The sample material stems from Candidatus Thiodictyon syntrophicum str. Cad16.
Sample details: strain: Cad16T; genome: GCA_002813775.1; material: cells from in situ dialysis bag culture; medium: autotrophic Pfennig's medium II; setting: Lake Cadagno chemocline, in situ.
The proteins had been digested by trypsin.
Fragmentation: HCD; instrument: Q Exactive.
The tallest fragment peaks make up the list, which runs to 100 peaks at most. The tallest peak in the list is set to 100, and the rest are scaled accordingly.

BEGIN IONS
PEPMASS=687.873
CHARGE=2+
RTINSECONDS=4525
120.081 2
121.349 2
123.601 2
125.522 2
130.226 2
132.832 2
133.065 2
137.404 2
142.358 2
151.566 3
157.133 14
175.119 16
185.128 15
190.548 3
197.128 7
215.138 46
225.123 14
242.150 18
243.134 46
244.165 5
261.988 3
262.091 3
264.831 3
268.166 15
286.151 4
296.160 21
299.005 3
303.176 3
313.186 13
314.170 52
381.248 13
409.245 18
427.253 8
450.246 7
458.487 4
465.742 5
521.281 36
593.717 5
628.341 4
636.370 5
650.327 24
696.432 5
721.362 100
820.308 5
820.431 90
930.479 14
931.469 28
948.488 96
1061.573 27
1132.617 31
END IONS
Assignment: ELALQVAEAFQR [firm]
Modified residues: none
Elemental formula: C61H99N17O19
Intensity explained: 89%
Bonds covered: 10 of 11
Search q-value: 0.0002
Protein: ATP-dependent RNA helicase DeaD (deaD, A0A2K8UFI2)
Protein positions: 194-205
Stretches of unproven order: E1-L2
Fragment assignments: 120.08 = imm(F), 157.13 = int. LA-CO, 175.12 = y1, 185.13 = int. LA, 215.14 = a2, 225.12 = b2-H2O, 242.15 = int. LQ, 243.13 = b2, 286.15 = y2-NH3, 296.16 = b3-H2O, 303.18 = y2, 313.19 = int. ALQ, 314.17 = b3, 409.25 = b4-H2O, 427.25 = b4, 450.25 = y3, 465.74 = y8-H2O^2+, 521.28 = y4, 636.37 = b6-H2O, 650.33 = y5, 721.36 = y6, 820.43 = y7, 930.48 = y8-H2O, 931.47 = y8-NH3, 948.49 = y8, 1061.57 = y9, 1132.62 = y10